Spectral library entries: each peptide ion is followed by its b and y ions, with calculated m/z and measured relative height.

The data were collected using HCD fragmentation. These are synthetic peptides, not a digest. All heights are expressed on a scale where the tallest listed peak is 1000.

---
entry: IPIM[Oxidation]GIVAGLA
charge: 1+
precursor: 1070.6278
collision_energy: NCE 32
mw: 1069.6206
mz_values: [528.285, 641.369, 740.438, 868.496, 471.264, 811.475, 211.144, 324.228, 981.580, 957.544, 331.198, 430.266]
intensity_values: [1000, 670, 450, 260, 200, 190, 160, 90, 90, 70, 40, 20]
annotation: ["b5", "b6", "b7", "b9", "b4", "b8", "b2", "b3", "b10", "y10", "y4", "y5"]

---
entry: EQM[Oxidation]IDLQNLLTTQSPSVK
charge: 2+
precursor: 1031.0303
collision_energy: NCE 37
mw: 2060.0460
mz_values: [430.266, 517.298, 847.452, 258.108, 746.404, 405.144, 960.536, 1187.663, 246.181, 645.357, 333.213, 1073.620, 147.113, 1315.722, 633.255, 1543.833, 518.228, 1428.806, 1101.525]
intensity_values: [1000, 532, 403, 364, 286, 234, 221, 156, 143, 143, 104, 104, 91, 52, 39, 39, 26, 26, 13]
annotation: ["y4", "y5", "y8", "b2", "y7", "b3", "y9", "y11", "y2", "y6", "y3", "y10", "y1", "y12", "b5", "y14", "b4", "y13", "b9"]

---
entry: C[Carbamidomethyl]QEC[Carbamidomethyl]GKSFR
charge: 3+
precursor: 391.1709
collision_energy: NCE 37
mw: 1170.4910
mz_values: [409.219, 175.119, 594.336, 377.687, 322.187, 537.314, 754.366, 289.096, 297.672, 418.139, 269.161, 442.208]
intensity_values: [1000, 430, 430, 220, 210, 180, 160, 70, 60, 50, 30, 20]
annotation: ["y3", "y1", "y5", "y6(2+)", "y2", "y4", "y6", "b2", "y5(2+)", "b3", "y4(2+)", "y7(2+)"]

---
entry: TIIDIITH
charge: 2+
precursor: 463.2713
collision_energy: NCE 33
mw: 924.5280
mz_values: [257.124, 156.077, 711.404, 215.139, 598.320, 370.208, 483.293, 443.250, 556.334]
intensity_values: [1000, 670, 610, 530, 360, 230, 210, 150, 50]
annotation: ["y2", "y1", "y6", "b2", "y5", "y3", "y4", "b4", "b5"]

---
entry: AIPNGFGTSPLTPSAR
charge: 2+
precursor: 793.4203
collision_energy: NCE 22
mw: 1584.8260
mz_values: [701.360, 430.241, 741.425, 986.527, 828.457, 185.128, 600.314, 758.383, 1401.712, 531.289, 929.505, 1156.600, 1190.616]
intensity_values: [1000, 60, 50, 50, 30, 20, 20, 20, 20, 10, 10, 10, 10]
annotation: ["y14(2+)", "y4", "y7", "y10", "y8", "b2", "b6", "b8", "y14", "y5", "y9", "b12", "y12"]